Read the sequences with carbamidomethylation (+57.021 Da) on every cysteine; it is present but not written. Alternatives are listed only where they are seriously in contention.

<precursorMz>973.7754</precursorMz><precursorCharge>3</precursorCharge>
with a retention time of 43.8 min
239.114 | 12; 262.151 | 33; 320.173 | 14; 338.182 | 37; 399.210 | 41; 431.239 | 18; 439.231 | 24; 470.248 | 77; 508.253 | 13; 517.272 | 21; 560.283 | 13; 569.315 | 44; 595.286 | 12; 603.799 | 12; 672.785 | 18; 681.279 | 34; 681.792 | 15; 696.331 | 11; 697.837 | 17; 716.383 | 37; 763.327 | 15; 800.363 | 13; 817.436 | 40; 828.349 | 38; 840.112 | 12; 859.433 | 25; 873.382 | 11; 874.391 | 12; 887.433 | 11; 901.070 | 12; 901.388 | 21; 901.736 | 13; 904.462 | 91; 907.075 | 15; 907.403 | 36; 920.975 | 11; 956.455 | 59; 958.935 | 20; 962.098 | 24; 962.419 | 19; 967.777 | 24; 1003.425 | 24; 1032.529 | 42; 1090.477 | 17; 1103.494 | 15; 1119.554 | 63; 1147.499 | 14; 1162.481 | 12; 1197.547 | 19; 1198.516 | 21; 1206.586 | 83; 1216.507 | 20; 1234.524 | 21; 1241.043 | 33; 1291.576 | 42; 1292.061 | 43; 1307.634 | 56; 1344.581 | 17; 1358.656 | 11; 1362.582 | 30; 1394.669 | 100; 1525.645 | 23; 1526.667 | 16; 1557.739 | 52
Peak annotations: y2 +SR (262.151), y3 +H (399.210), y4 +A (470.248), y5 +V (569.315), y6 +F (716.383), y7 +T (817.436), y8 +S (904.462), y9 +Q (1032.529), y10 +S (1119.554), y10^2 (560.283), y11 +S (1206.586), y11^2 (603.799), y12 +T (1307.634), y13 +S (1394.669), y13^2 (697.837), y14 +Y (1557.739), y18^2 (958.935), y21^2 +SSD (1103.494), y23^2 +ST (1197.547), y24^2 +S (1241.043), y25^2 +T (1291.576), b3 +LSH (338.182), b4 +T (439.231), b10 (1003.425), b11 +S (1090.477), b12 +G (1147.499), b13 +S (1234.524), b14 +Q (1362.582), b14^2 (681.792), b15 +Y (1525.645), b15^2 (763.327), y8-NH3 (887.433), b3-H2O (320.173), b5-H2O (508.253), b6-H2O (595.286), b7-H2O (696.331), b13-H2O (1216.507), b14-H2O (1344.581), b14-H2O^2 (672.785), p-H2O^3 (967.777), internal HT (239.114)
Putative peptide: LSHTSSTSSDSGSQYSTSSQSTFVAHSR, probability 99%
Elemental formula: C118H183N37O50
Monoisotopic mass: 2918.2915 Da
Mass error: +4.4 ppm
Cleavages seen: 21 of 27
From protein: FERM domain-containing protein 4A (FRMD4A, Q9P2Q2)
Organism: Homo sapiens

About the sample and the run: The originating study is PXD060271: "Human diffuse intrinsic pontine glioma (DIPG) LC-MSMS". Derived from Homo sapiens. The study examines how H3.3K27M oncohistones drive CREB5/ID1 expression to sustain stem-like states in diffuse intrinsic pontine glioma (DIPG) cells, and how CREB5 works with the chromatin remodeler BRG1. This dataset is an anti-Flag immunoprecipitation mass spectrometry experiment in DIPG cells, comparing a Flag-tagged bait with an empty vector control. The sample: material: cells; extract: anti-Flag immunoprecipitation. Digest: trypsin. MS/MS on Q Exactive HF, fragmentation by HCD.